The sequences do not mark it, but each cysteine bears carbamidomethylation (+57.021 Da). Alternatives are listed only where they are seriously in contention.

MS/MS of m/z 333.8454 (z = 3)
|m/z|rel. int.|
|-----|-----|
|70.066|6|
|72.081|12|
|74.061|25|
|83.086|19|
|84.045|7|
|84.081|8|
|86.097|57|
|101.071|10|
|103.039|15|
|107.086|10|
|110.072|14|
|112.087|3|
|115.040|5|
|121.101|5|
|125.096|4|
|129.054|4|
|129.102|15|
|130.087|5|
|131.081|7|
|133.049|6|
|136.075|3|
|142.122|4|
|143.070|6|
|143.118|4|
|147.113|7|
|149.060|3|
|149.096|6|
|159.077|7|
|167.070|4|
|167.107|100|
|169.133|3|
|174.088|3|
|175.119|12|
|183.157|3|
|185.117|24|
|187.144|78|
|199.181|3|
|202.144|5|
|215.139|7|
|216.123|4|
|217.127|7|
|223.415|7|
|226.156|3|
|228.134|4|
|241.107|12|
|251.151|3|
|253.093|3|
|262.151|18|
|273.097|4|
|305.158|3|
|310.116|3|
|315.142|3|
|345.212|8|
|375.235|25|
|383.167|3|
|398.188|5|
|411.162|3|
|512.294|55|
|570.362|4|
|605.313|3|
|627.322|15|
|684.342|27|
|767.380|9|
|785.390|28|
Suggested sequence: TLTGDHLSR (99%)
Mods: none; Theoretical neutral mass: 998.5145 Da; Precursor mass error: -0.1 ppm; Cleavages seen: 7 of 8; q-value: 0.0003; Protein's organism: Saccharomyces cerevisiae; Measured neutral mass: 998.514 Da; Order taken from the database: T1-L2
Fragment ions: a1 at 74.061; imm(L/I) at 86.097; imm(H) at 110.072; imm(R-NH3) at 112.087; int. TG-CO at 131.081; int. TG at 159.077; y1 at 175.119; a2 at 187.144; b2 at 215.139; int. HL at 251.151; int. DH at 253.093; y2 at 262.151; y5-H2O++ at 305.158; int. GDH at 310.116; y3 at 375.235; int. TGDH at 411.162; y4 at 512.294; y5 at 627.322; y6 at 684.342; y7-H2O at 767.380; y7 at 785.390

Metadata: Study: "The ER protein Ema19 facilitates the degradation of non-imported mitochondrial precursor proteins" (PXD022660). Species listed for the study: Chlamydomonas reinhardtii and Saccharomyces cerevisiae. Recorded for this sample: material: cell lysate; medium: full medium with 2% glucose; extract: GFP-Trap co-immunoprecipitation, on-bead tryptic digest. Cleaved with trypsin. For these measurements the instrument was Q Exactive HF. Note that fragments of known charge are reported as if singly charged.